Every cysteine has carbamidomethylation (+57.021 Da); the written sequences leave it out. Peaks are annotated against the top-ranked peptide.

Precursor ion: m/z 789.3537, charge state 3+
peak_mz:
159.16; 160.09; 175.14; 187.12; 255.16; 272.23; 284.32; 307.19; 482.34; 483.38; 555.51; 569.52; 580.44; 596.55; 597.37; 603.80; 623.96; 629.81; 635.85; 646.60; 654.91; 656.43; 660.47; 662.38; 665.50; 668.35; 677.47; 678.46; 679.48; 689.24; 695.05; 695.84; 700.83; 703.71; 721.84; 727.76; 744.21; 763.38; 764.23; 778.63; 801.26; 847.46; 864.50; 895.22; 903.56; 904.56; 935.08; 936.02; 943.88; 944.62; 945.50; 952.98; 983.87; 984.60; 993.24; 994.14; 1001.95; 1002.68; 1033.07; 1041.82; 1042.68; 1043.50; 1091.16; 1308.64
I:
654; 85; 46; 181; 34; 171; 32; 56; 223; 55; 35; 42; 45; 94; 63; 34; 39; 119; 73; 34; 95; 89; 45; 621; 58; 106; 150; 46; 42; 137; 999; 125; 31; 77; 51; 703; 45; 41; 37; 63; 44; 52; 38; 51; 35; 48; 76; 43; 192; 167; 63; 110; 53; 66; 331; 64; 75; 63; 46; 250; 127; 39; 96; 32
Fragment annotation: 159.16 (a2) | 175.14 (y1) | 187.12 (b2) | 255.16 (y2-NH3) | 272.23 (y2) | 284.32 (b3) | 482.34 (y4) | 483.38 (y4 M+1) | 596.55 (y5 or b16-H3PO4³⁺) | 629.81 (y15³⁺) | 654.91 (y10²⁺) | 662.38 (b12²⁺) | 665.50 (y6-H3PO4) | 695.05 (y17³⁺ or y18-H3PO4³⁺) | 727.76 (y18³⁺ or y19-H3PO4³⁺) | 763.38 (y6) | 778.63 (y7-H3PO4) | 895.22 (y15-H3PO4²⁺) | 943.88 (y15²⁺) | 993.24 (y17-H3PO4²⁺ or y16²⁺) | 1041.82 (y17²⁺ or y18-H3PO4²⁺) | 1308.64 (y10)
ID: SVPPVARSS(+79.97)PQHS(+79.97)LS(+79.97)NPLPR
Chance of being right: 70%
Next best: SVPPVARS(+79.97)SPQHS(+79.97)LS(+79.97)NPLPR (25%)
Too few site-determining ions to place the modification firmly.

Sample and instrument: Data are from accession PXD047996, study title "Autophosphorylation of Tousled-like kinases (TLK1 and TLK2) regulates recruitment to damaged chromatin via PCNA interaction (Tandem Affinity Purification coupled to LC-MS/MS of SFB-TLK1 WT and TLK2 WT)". In terms of species, the sample is from Homo sapiens. Measured on Orbitrap Fusion. Fragments were measured at unit resolution, so match them within 0.5 m/z.